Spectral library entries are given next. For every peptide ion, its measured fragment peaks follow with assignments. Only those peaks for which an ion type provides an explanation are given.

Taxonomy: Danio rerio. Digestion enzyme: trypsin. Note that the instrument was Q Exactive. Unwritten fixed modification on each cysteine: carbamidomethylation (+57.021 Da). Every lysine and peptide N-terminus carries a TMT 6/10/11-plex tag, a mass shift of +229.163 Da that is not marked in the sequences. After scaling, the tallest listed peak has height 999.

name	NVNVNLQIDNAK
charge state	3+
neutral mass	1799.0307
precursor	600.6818
       MZ intensity annotation
=============================
  230.170       999 cleaved tag
  376.276       508        y1
  443.281        97        b2
  557.325       578        b3
  561.356       120        y3
  656.393       112        b4
  770.437       400        b5
  789.466       107        y5
How sure: 99%

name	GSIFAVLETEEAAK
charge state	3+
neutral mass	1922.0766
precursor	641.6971
       MZ intensity annotation
=============================
  102.056        83 E immonium
  120.081       595 F immonium
  230.171       357 cleaved tag
  376.276       432        y1
  447.314       306        y2
  487.309       158        b3
  518.352       324        y3
  634.378       436        b4
  647.392       105        y4
  677.418       102        a5
  705.414       999        b5
  804.483       562        b6
How sure: 99%